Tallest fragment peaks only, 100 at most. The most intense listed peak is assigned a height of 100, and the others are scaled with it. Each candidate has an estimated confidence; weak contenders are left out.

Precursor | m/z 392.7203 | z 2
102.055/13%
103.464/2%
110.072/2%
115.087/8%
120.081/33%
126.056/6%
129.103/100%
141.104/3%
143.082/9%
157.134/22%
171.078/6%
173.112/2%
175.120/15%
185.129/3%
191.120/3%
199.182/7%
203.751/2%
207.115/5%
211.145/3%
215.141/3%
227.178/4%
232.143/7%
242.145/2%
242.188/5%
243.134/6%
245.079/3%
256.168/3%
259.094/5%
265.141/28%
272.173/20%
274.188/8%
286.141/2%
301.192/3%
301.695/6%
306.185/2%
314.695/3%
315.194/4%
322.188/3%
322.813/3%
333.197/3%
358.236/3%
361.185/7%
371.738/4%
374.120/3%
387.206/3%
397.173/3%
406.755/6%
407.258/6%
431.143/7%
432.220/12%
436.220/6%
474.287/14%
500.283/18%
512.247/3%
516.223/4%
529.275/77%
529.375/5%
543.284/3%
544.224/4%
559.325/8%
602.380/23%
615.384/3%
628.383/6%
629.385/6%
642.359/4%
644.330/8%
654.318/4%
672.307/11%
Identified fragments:
y1 +R: 175.120
y2 +G: 232.143
y3 +E: 361.185
y4 +A: 432.220
y5 +P: 529.275
y5^2: 265.141
y6 +L: 642.359
b2 +AA: 143.082
b3 +L: 256.168
y5-NH3: 512.247
a2: 115.087
immonium E: 102.055
Best candidate: AALPAEGR
Conf.: 99%
Runners-up: none
Error: +2.7 ppm
Intensity explained: 30%
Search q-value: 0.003

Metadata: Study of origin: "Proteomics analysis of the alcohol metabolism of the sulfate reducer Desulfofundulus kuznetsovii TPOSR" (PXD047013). The biological material was derived from Desulfofundulus sp. TPOSR. Experimental condition: strain: TPOSR (DSM 110707); genome: GCF_011393055.1; material: cells; treatment: lactate (20 mM) as electron donor; time: mid-exponential phase. Enzymatic digestion was performed using trypsin. Precursors were fragmented using HCD; instrument: Orbitrap Exploris 480.